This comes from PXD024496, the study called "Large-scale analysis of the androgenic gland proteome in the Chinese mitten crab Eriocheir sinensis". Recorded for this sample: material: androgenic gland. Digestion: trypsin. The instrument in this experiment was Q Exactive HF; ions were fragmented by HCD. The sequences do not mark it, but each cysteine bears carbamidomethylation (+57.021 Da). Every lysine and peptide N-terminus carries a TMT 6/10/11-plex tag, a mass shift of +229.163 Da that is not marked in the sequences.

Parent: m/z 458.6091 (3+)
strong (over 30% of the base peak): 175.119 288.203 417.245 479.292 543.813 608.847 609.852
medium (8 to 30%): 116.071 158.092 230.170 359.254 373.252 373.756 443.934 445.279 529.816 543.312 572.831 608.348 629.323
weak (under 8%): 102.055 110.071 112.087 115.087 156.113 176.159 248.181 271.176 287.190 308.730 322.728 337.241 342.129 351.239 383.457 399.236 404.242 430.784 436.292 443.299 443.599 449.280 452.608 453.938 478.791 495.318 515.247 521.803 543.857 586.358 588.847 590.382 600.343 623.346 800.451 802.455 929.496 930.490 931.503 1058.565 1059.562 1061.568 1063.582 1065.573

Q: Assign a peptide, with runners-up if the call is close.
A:
1. GKTPDEIR (confidence 0.98)

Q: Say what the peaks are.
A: 102.055 [E immonium], 112.087 [R-NH3 immonium], 158.092 [y1-NH3+], 175.119 [y1+], 230.170 [intact tag], 271.176 [y2-NH3+], 287.190 [b1+], 288.203 [y2+], 322.728 [b2++], 342.129 [internal PDE], 373.252 [b3++], 399.236 [y3-H2O+], 417.245 [y3+], 452.608 [p-H2O+++], 479.292 [b5++], 515.247 [y4-NH3+], 543.813 [b6++], 629.323 [y5+]

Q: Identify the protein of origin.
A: S-phase kinase-associated protein 1 (I6LKV1), residues 128 to 135.